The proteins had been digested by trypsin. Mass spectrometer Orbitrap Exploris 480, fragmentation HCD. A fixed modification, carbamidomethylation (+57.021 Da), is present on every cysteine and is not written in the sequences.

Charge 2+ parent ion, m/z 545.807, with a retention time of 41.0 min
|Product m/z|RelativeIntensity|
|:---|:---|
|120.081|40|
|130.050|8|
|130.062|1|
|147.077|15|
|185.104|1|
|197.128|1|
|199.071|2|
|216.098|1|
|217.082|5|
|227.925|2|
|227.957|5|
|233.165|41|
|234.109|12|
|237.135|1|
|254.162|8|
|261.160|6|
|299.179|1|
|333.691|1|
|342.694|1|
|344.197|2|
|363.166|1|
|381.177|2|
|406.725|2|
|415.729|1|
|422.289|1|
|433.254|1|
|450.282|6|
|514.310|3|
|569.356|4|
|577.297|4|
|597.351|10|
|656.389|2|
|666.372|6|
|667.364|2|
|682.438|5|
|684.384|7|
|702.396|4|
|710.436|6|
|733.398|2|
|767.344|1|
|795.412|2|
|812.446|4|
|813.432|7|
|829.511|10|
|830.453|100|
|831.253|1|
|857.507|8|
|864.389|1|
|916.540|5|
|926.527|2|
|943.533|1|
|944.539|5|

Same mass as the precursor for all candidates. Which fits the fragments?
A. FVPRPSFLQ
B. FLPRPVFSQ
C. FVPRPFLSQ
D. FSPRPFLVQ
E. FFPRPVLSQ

FLPRPVFSQ (B). Matched b and y ions stand at 8 for A, 13 for B, 8 for C, 3 for D and 5 for E.

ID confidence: 99%
Matched peaks: y7 = 830.453; a2 = 233.165; imm. F = 120.081; y1 = 147.077; y2 = 234.109; a7 = 829.511; PRPVF internal = 597.351; y1-NH3 = 130.050; PR internal = 254.162; b7 = 857.507; PRPVFS internal = 684.384; y7-NH3 = 813.432; b2 = 261.160; b6 = 710.436; PRPV internal = 450.282; b8 = 944.539; a8 = 916.540; a6 = 682.438; y2-NH3 = 217.082; y7-H2O = 812.446; y5 = 577.297; b4 = 514.310; y6 = 733.398; b8-H2O = 926.527; y3 = 381.177; y7-H2O++ = 406.725; PVF internal = 344.197; y2-H2O = 216.098; y8 = 943.533; PV internal = 197.128; y7++ = 415.729; y3-H2O = 363.166